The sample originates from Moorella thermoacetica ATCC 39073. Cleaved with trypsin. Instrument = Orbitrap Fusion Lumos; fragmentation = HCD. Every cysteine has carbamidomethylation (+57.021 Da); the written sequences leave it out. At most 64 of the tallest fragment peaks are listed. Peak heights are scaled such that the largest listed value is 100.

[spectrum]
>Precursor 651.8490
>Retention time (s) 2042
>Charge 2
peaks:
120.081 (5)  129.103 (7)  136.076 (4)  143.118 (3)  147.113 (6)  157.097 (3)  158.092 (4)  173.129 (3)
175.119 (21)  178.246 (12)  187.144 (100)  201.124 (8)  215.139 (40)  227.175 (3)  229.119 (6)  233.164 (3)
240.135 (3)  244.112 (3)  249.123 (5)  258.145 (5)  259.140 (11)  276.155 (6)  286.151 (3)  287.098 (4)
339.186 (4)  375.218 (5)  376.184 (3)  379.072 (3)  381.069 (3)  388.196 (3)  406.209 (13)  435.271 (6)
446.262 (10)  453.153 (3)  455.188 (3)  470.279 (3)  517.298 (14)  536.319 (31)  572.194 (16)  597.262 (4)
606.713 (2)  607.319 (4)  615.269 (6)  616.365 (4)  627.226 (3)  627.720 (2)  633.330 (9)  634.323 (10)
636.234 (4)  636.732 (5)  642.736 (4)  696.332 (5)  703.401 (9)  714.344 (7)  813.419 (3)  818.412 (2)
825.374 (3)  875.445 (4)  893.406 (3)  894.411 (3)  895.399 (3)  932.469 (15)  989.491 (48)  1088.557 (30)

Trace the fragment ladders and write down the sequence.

For the precursor at m/z 651.8490 in charge state 2+, the neutral mass is 1301.683 Da.

Start at 19.018 (water plus a proton) and follow the y series from the C-terminus:
y1 147.113: +128.095 = K
y2 276.155: +129.042 = E
y3 375.218: +99.063 = V
y4 446.262: +71.044 = A
y5 517.298: +71.036 = A
y6 616.365: +99.067 = V
y7 703.401: +87.036 = S
y9 875.445: +172.044 = a gap, perhaps D + G
y10 932.469: +57.024 = G
y11 989.491: +57.022 = G
y12 1088.557: +99.066 = V
From the last y ion to the intact peptide (MH+): 214.13 = a gap, perhaps L/I + T

From these steps alone: {214.13}VGG{172.044}SVAAVEK.

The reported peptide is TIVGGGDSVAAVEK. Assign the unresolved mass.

The gap of 214.13 is TI, calculated 214.132.
The gap of 172.044 is GD, calculated 172.048.
Its calculated mass is 1301.683 Da, and the precursor gives 1301.683.

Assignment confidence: 99%
Interpreted peaks: 129.103 y1-H2O, 147.113 y1, 157.097 internal-VG, 187.144 a2, 201.124 internal-VE-CO, 215.139 b2, 229.119 internal-VE, 258.145 y2-H2O, 276.155 y2, 287.098 internal-GGGD, 375.218 y3, 446.262 y4, 517.298 y5, 616.365 y6, 703.401 y7, 875.445 y9, 932.469 y10, 989.491 y11, 1088.557 y12